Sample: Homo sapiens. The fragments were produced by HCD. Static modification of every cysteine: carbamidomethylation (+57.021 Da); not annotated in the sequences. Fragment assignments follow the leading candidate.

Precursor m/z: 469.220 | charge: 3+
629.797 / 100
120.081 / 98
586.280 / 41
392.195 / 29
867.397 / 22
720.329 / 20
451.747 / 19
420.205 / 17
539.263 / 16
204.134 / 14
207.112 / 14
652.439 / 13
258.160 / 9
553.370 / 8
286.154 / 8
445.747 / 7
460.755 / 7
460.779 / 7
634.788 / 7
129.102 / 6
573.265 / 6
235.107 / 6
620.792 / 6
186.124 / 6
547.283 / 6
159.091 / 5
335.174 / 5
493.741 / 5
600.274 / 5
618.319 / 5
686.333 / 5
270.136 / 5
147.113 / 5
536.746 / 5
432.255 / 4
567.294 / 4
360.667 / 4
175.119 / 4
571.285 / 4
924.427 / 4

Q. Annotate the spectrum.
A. 147.11 is y1 +K, 204.13 is y2 +G, 335.17 is y3 +M, 392.20 is y4 +G, 539.26 is y5 +F, 270.14 is y5^2, 686.33 is y6 +F, 536.75 is y9^2 +RDD, 586.28 is y10^2 +V, 629.80 is y11^2 +S, 235.11 is b2 +FS, 720.33 is b6, 360.67 is b6^2, 867.40 is b7 +F, 129.10 is y1-H2O, 186.12 is y2-H2O, 620.79 is y11-H2O^2, 207.11 is a2, 120.08 is immonium F

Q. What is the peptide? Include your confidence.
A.
#1 FSVRDDFFGMGK	90%

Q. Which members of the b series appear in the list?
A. b2, b6 and b7.